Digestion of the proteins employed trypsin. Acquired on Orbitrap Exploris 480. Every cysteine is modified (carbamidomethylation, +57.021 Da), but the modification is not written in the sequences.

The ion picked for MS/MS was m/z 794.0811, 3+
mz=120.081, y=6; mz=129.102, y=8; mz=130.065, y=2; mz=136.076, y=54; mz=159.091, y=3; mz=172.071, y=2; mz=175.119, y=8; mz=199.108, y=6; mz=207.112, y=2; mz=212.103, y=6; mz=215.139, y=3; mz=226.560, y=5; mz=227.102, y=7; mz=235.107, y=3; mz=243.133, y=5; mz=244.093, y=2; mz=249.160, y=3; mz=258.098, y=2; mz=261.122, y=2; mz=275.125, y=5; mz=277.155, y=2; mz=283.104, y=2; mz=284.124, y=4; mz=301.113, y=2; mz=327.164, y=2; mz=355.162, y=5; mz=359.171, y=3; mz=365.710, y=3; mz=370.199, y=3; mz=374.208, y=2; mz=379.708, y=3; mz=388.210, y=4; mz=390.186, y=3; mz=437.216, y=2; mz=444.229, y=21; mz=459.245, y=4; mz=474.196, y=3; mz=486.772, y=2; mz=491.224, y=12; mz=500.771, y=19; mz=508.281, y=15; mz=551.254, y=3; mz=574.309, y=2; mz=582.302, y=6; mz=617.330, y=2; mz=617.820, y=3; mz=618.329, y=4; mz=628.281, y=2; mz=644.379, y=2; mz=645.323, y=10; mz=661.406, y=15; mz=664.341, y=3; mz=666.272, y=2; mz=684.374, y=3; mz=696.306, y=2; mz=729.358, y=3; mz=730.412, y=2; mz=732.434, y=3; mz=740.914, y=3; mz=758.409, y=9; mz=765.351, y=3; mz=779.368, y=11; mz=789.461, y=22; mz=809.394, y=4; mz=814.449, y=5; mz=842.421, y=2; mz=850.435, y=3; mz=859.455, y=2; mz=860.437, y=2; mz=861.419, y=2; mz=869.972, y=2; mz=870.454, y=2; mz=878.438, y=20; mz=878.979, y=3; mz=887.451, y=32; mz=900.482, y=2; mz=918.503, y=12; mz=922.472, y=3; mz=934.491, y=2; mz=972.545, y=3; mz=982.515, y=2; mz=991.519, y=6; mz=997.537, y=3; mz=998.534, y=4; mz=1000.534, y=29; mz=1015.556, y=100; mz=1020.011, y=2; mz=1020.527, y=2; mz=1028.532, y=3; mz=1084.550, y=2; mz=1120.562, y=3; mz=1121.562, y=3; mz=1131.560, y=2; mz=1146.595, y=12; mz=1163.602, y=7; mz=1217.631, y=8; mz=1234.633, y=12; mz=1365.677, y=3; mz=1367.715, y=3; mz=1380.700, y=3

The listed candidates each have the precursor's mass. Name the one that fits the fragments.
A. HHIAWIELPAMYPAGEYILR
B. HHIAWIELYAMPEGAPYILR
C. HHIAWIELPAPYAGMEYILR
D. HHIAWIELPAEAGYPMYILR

B. Counting the matched b and y ions gives 13 for A, 25 for B, 12 for C and 12 for D.

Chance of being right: 99%
Ions assigned: 175.119 = y1; 661.406 = y5; 732.434 = y6; 789.461 = y7; 918.503 = y8; 1015.556 = y9; 508.281 = y9++; 1146.595 = y10; 1217.631 = y11; 1380.700 = y12; 275.125 = b2; 388.210 = b3; 459.245 = b4; 645.323 = b5; 758.409 = b6; 379.708 = b6++; 887.451 = b7; 444.229 = b7++; 1000.534 = b8; 500.771 = b8++; 1163.602 = b9; 582.302 = b9++; 1234.633 = b10; 617.820 = b10++; 1365.677 = b11; 644.379 = y5-NH3; 997.537 = y9-H2O; 998.534 = y9-NH3; 859.455 = y15-H2O++; 370.199 = b3-H2O; 982.515 = b8-H2O; 617.330 = a5; 730.412 = a6; 972.545 = a8; 199.108 = int(PE-CO); 207.112 = int(YA-CO); 215.139 = int(IE-CO); 227.102 = int(PE); 235.107 = int(YA); 243.133 = int(IE); 249.160 = int(LY-CO); 261.122 = int(PY); 277.155 = int(LY); 284.124 = int(PEG); 355.162 = int(PEGA); 374.208 = int(PYI); 136.076 = imm Y; 159.091 = imm W